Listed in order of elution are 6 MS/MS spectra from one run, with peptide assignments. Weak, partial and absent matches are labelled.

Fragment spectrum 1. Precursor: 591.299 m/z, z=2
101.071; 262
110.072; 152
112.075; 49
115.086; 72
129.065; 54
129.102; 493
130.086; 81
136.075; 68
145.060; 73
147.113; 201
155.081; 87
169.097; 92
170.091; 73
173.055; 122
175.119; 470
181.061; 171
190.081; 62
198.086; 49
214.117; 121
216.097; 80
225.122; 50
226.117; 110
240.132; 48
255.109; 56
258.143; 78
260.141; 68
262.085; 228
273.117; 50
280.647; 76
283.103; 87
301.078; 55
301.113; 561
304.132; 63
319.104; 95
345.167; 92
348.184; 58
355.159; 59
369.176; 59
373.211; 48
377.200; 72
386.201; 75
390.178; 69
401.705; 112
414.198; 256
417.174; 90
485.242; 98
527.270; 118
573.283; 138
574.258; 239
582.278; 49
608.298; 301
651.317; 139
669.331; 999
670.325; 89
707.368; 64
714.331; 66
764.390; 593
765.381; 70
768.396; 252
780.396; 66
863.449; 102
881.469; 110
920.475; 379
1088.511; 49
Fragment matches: 147.113: y1 +K | 348.184: y3 +SN | 485.242: y4 +H | 669.331: y6 +PS | 768.396: y7 +V | 881.469: y8 +L | 173.055: b2 +N[Deamidated]G | 301.113: b3 +Q | 414.198: b4 +L | 129.102: y1-18 | 130.086: y1-17 | 651.317: y6-18 | 283.103: b3-18 | 145.060: a2 | 273.117: a3 | 386.201: a4 | 101.071: imm(Q) | 110.072: imm(H)
Putative peptide: N[Deamidated]GQLVPSHSNK (confidence 0.98)

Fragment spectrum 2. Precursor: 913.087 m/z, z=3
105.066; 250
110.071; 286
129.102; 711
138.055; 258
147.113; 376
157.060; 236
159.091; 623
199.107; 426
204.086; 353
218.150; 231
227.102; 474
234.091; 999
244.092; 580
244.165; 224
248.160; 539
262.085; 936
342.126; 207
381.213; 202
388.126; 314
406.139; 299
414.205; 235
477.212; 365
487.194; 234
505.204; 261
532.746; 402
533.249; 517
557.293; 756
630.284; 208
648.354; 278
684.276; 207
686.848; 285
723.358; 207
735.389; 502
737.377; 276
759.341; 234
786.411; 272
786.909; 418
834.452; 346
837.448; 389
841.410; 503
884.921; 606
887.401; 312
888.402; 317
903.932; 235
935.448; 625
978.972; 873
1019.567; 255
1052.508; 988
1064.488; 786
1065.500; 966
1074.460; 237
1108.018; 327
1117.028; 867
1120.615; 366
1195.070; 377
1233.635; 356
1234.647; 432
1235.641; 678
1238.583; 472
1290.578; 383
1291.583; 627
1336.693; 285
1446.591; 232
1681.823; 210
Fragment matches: 147.113: y1 +K | 248.160: y2 +T | 648.354: y6 | 735.389: y7 +S | 834.452: y8 +V | 1019.567: y10 +GK | 1120.615: y11 +T | 1235.641: y12 +D | 1336.693: y13 +T | 1681.823: y17 | 841.410: y17^2 | 884.921: y18^2 +S | 935.448: y19^2 +T | 978.972: y20^2 +S | 1052.508: y21^2 +F | 1117.028: y22^2 +E | 1195.070: y24^2 +GV | 1238.583: y25^2 +S | 262.085: b2 +SC[Propionamide] | 406.139: b4 +SG | 505.204: b5 +V | 129.102: y1-18 | 1108.018: y22-18^2 | 388.126: b4-18 | 487.194: b5-18 | 234.091: a2 | 477.212: a5
Putative peptide: SC[Propionamide]SGVEFSTSGSSNTDTGKVSGTLETK (confidence 0.75)

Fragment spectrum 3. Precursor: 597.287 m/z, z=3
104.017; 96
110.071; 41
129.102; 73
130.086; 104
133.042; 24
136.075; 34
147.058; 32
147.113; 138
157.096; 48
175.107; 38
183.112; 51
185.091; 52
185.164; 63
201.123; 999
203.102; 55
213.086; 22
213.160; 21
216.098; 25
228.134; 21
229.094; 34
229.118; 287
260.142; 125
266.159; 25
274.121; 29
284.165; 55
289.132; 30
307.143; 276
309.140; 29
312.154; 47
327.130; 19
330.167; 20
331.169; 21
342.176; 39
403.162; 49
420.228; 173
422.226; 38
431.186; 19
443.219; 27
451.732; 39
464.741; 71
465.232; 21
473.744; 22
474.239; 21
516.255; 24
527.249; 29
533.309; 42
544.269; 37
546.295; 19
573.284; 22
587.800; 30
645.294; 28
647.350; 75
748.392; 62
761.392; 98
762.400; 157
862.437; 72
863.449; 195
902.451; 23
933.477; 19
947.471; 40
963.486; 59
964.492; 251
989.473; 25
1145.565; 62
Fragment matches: no assignments
Putative peptide: none found

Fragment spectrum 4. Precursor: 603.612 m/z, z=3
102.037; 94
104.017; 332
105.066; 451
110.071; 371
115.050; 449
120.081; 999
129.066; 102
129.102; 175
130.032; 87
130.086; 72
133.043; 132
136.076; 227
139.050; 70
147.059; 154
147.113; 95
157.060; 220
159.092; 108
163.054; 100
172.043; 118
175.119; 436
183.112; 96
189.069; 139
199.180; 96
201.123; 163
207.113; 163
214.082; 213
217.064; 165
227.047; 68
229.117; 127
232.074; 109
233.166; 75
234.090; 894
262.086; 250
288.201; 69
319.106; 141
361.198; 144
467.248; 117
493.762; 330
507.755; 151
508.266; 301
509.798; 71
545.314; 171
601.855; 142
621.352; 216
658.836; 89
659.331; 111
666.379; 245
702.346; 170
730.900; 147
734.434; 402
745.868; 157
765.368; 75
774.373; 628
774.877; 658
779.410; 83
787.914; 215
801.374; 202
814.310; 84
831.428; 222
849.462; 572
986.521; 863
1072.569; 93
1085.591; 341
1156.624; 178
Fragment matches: 175.119: y1 +R | 361.198: y2 +W | 508.266: y3 +F | 621.352: y4 +I | 734.434: y5 +L | 849.462: y6 +D | 986.521: y7 +H | 493.762: y7^2 | 1085.591: y8 +V | 1156.624: y9 +A | 658.836: y10^2 +C[Carbamidomethyl] | 702.346: y11^2 +S | 745.868: y12^2 +S | 774.373: y13^2 +G | 262.086: b2 +SC[Propionamide] | 319.106: b3 +G | 765.368: y13-18^2 | 234.090: a2 | 201.123: int(DL-28) | 229.117: int(DL) | 232.074: int(C[Propionamide]G) | 110.071: imm(H) | 120.081: imm(F) | 133.043: imm(C(cam)) | 159.092: imm(W) | 774.877: y13^2+i
Putative peptide: SC[Propionamide]GSSC[Carbamidomethyl]AVHDLIFWR (confidence 0.75)

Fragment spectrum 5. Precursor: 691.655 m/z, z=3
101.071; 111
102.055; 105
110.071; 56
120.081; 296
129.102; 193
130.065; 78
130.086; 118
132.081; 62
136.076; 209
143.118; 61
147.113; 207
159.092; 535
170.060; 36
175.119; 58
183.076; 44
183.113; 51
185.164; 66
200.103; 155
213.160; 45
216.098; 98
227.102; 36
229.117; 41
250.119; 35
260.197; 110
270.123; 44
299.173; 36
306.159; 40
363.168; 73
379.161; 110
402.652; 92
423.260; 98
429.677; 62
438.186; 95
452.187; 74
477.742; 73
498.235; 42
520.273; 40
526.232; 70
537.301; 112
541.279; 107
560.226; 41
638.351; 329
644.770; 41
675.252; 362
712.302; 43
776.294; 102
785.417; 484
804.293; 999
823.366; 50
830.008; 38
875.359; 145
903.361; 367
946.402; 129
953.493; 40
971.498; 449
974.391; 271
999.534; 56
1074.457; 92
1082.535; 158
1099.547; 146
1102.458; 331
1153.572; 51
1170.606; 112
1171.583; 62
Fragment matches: 147.113: y1 +K | 260.197: y2 +L | 423.260: y3 +Y | 537.301: y4 +N | 638.351: y5 +T | 785.417: y6 +F | 971.498: y7 +W | 1099.547: y8 +Q | 560.226: b5 | 675.252: b6 +D | 804.293: b7 +E | 402.652: b7^2 | 903.361: b8 +V | 452.187: b8^2 | 974.391: b9 +A | 1102.458: b10 +Q | 644.770: b11^2 +W | 129.102: y1-18 | 130.086: y1-17 | 520.273: y4-17 | 953.493: y7-18 | 477.742: y7-17^2 | 1082.535: y8-17 | 541.279: y8-18^2 | 1153.572: y9-17 | 776.294: a7 | 946.402: a9 | 1074.457: a10 | 200.103: int(AQ) | 216.098: int(TN) | 229.117: int(EV) | 299.173: int(VAQ) | 363.168: int(FTN) | 379.161: int(TNY) | 526.232: int(FTNY) | 101.071: imm(Q) | 102.055: imm(E) | 120.081: imm(F) | 136.076: imm(Y) | 159.092: imm(W)
Putative peptide: GRD[Methyl]C[Carbamidomethyl]GDEVAQWFTNYLK (confidence 0.50); alternatively GR[Methyl]DC[Carbamidomethyl]GDEVAQWFTNYLK (confidence 0.35)
The fragments leave the site open.

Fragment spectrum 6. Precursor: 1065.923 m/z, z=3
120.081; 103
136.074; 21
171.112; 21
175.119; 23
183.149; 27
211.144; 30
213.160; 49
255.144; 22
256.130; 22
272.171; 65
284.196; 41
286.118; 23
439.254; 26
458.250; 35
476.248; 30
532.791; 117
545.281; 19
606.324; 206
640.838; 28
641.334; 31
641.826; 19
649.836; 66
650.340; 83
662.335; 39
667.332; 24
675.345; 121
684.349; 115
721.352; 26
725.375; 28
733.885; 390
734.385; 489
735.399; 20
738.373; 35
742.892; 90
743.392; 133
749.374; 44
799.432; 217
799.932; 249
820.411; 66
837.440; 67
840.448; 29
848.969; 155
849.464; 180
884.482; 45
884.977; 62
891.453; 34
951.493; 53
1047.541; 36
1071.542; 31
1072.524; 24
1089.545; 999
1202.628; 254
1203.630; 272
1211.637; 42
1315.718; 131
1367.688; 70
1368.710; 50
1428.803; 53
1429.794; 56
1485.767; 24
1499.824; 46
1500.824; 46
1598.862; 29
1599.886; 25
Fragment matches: 175.119: y1 +R | 272.171: y2 +P | 458.250: y3 +W | 662.335: y5 +GF | 749.374: y6 +S | 820.411: y7 +A | 891.453: y8 +A | 1089.545: y10 +PT | 545.281: y10^2 | 1202.628: y11 +L | 1315.718: y12 +L | 1428.803: y13 +L | 1499.824: y14 +A | 211.144: b2 +PI | 439.254: b4 +LD | 667.332: b6 +NN | 738.373: b7 +A | 837.440: b8 +V | 951.493: b9 +N | 1211.637: b11 +LF | 255.144: y2-17 | 1071.542: y10-18 | 1072.524: y10-17 | 649.836: y12-17^2 | 721.352: b7-17 | 1047.541: b10-17 | 1367.688: b13-18 | 183.149: a2 | 171.112: int(AV) | 213.160: int(VL) | 284.196: int(LVA) | 120.081: imm(F) | 650.340: y12-17^2+i | 1203.630: y11+i | 1429.794: y13+i | 1500.824: y14+i
Putative peptide: PILDNNAVNLFSSVLVALLLPTAASGFWPR (confidence 0.99)

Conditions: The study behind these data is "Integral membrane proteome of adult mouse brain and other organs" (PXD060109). Sample source (organism): Mus musculus. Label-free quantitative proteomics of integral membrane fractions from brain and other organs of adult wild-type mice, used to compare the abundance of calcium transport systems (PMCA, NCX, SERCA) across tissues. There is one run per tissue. Sample details: genotype: wild type; material: intestine; extract: integral membrane fraction (carbonate-extracted); time: adult. enzyme=trypsin.